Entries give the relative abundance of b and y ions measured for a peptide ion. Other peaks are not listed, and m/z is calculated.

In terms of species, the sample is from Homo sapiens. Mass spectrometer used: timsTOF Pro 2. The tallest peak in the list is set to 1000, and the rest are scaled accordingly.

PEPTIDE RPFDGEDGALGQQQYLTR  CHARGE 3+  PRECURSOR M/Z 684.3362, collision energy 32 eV
276.167   542 y2
389.251   789 y3
437.688   552 b8++
473.207   422 b9++
497.259   690 y8++
516.257   780 b4
552.314   771 y4
553.801   776 y9++
558.259   390 b11++
622.289   955 b12++
680.373   861 y5
686.318   1000 b13++
702.321   475 b6
750.347   511 b14++
808.431   520 y6
817.348   242 b7
825.890   49 y15++
831.879   695 b15++
874.369   301 b8
936.490   502 y7
938.945   413 b17++
945.406   673 b9
993.511   717 y8
1058.490   426 b10
1106.595   345 y9
1115.512   493 b11
1243.570   309 b12
1371.629   260 b13

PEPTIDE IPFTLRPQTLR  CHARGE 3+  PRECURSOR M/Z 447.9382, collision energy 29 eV
288.203   272 y2
307.685   488 y5++
389.251   380 y3
442.277   476 y7++
459.260   265 b4
492.801   814 y8++
517.309   294 y4
566.335   1000 y9++
572.344   294 b5
584.348   243 b10++
614.362   458 y5
614.862   583 y10++
728.445   230 b6

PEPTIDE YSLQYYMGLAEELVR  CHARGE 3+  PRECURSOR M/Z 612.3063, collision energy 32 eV
492.245   689 b4
516.314   745 y4
645.357   772 y5
655.309   862 b5
716.394   1000 y6
886.499   855 y8
1006.434   600 b8
1017.540   103 y9

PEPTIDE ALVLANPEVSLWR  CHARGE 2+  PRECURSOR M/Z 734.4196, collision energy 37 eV
284.197   227 b3
361.198   212 y2
397.281   471 b4
468.318   468 b5
474.282   331 y3
561.314   163 y4
582.361   398 b6
660.383   244 y5
679.414   291 b7
789.425   128 y6
886.478   1000 y7
907.525   267 b9
1000.521   599 y8
1071.558   436 y9
1184.642   395 y10